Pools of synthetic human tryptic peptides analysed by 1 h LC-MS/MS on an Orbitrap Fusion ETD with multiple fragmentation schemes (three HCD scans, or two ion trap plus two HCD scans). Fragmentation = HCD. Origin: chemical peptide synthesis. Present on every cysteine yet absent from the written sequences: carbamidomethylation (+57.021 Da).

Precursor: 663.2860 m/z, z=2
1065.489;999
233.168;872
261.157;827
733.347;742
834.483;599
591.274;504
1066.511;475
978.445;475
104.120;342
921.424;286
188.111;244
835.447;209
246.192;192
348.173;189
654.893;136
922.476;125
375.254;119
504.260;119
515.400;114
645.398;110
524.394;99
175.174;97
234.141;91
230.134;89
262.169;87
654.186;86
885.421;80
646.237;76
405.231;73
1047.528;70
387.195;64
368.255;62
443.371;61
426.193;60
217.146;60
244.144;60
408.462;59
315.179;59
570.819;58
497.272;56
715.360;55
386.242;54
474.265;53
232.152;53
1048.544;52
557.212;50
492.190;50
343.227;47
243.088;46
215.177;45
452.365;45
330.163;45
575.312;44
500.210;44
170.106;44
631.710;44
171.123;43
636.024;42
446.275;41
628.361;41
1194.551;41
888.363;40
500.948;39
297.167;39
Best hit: MESGSTAASEEAR
ID confidence: highly likely
Lower-ranked matches: n/a
PTMs: none
Elemental formula: C50H84N16O24S
Calculated mass: 1324.5565 Da
Intensity explained: 29%
Bonds covered: 5 of 12
Precursor neutral mass: 1324.557 Da
Order not shown by the fragments: M1-E2, S5-T6, S9-R13
Marked peaks:
  591.274 y5
  733.347 y7
  921.424 y9
  978.445 y10
  1065.489 y11